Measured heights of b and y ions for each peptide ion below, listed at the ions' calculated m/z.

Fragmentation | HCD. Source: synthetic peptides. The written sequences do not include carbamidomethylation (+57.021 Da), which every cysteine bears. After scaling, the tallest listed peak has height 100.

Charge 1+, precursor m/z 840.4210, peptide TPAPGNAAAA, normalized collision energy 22
[367.198, 2] b4+;[424.219, 2] b5+;[538.262, 8] b6+;[571.283, 100] y7+;[609.299, 21] b7+;[642.321, 36] y8+;[680.336, 30] b8+;[739.373, 5] y9+;[751.373, 37] b9+

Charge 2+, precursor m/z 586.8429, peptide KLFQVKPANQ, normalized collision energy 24
[147.076, 54] y1+;[242.186, 54] b2+;[261.119, 33] y2+;[332.156, 4] y3+;[389.255, 24] b3+;[392.719, 2] y7++;[429.209, 100] y4+;[456.787, 4] b8++;[466.253, 13] y8++;[513.808, 34] b9++
[517.313, 14] b4+;[557.304, 67] y5+;[616.382, 69] b5+;[656.373, 38] y6+;[744.477, 44] b6+;[784.431, 24] y7+;[912.567, 13] b8+;[931.500, 77] y8+;[1026.609, 19] b9+;[1044.584, 43] y9+

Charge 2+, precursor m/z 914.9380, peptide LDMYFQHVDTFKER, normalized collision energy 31
[175.119, 23] y1+;[229.118, 17] b2+;[304.162, 9] y2+;[360.159, 38] b3+;[432.257, 10] y3+;[516.267, 15] y8++;[523.222, 12] b4+;[579.325, 8] y4+;[580.296, 8] y9++;[653.831, 40] y10++
[670.291, 8] b5+;[680.373, 48] y5+;[735.362, 28] y11++;[795.400, 52] y6+;[798.349, 7] b6+;[800.882, 72] y12++;[858.396, 16] y13++;[894.468, 62] y7+;[935.408, 18] b7+;[1031.527, 100] y8+
[1034.476, 11] b8+;[1149.503, 16] b9+;[1159.585, 44] y9+;[1306.654, 44] y10+;[1469.717, 10] y11+